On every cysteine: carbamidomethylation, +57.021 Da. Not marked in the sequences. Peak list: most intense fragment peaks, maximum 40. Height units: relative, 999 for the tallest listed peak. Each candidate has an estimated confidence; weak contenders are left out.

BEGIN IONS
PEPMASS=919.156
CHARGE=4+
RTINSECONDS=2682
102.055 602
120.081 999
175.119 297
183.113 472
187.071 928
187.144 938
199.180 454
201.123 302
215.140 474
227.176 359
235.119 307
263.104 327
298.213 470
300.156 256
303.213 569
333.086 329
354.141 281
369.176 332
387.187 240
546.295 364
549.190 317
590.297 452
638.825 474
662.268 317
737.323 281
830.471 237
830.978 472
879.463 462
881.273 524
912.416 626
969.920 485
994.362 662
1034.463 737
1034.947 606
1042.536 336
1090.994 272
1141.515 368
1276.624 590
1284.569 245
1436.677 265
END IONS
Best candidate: FDNGDCGDLLGEVTIEDCCLNPHYGYIGADRK
Reliability: 90%
Elemental formula: C155H233N43O55S3
Theoretical neutral mass: 3672.5919 Da
Backbone bonds with an ion: 15 of 31
Protein: Properdin (LOC106566833, A0A1S3LII4)
Protein positions: 29-60
Protein's organism: Salmo salar
Explained peaks: {"Imm-E": 102.055, "Imm-F": 120.081, "internal-VT-H2O": 183.113, "internal-GE": 187.071, "internal-TI-CO": 187.144, "internal-LL-CO": 199.180, "internal-VT": 201.123, "internal-TI": 215.140, "internal-LL": 227.176, "internal-PH": 235.119, "b2+": 263.104, "internal-LGE": 300.156, "y2+": 303.213, "internal-GDC": 333.086, "internal-GEVT": 387.187, "y5+": 546.295, "b5+": 549.190, "y10++": 590.297, "y11++": 638.825, "y8+": 879.463, "b8+": 881.273, "y15++": 912.416, "y16++": 969.920, "b9+": 994.362, "y17++": 1034.463, "y9+": 1042.536, "y18++": 1090.994, "y19++": 1141.515, "y11+": 1276.624}

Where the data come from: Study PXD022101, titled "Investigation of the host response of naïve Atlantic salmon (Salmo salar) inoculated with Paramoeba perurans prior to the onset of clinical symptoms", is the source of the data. Source organism: Salmo salar. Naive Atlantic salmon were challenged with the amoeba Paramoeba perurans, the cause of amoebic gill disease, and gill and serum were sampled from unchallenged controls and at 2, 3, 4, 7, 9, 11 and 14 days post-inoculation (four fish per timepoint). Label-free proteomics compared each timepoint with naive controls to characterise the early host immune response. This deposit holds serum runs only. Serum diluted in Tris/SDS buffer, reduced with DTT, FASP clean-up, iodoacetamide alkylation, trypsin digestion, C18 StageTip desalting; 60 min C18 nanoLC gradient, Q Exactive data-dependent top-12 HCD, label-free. Experimental condition: material: blood serum. Enzyme: trypsin. The measurements used Q Exactive as the mass spectrometer and HCD for fragmentation.